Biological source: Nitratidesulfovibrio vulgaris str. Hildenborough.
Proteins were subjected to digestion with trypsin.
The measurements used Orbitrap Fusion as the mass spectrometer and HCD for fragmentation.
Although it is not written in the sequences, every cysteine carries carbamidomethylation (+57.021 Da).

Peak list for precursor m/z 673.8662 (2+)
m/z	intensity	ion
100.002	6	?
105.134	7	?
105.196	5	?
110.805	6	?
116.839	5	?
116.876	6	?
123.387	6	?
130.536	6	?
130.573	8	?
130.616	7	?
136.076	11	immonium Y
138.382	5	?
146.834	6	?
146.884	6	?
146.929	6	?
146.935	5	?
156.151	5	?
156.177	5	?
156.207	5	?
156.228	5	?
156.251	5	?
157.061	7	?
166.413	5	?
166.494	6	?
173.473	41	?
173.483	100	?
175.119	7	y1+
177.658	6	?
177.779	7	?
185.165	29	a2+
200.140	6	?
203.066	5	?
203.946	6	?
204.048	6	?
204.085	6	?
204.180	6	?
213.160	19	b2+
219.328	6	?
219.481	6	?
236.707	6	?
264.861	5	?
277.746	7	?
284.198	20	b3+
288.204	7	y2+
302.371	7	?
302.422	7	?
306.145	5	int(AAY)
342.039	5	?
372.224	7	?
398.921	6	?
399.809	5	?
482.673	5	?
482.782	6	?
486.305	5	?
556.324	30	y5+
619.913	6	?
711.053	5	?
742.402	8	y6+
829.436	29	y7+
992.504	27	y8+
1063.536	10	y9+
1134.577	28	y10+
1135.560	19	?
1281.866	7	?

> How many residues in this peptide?
A total of 12 residues.

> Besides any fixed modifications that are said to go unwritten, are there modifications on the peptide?
Negative.

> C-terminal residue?
It is arginine (R).

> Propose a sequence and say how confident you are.
#1 VLAAYSWPGNIR, firm, 99%

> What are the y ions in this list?
y1, y2, y5, y6, y7, y8, y9 and y10.

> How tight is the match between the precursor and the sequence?
Compared with the calculated m/z (673.8644), the error amounts to +2.7 ppm.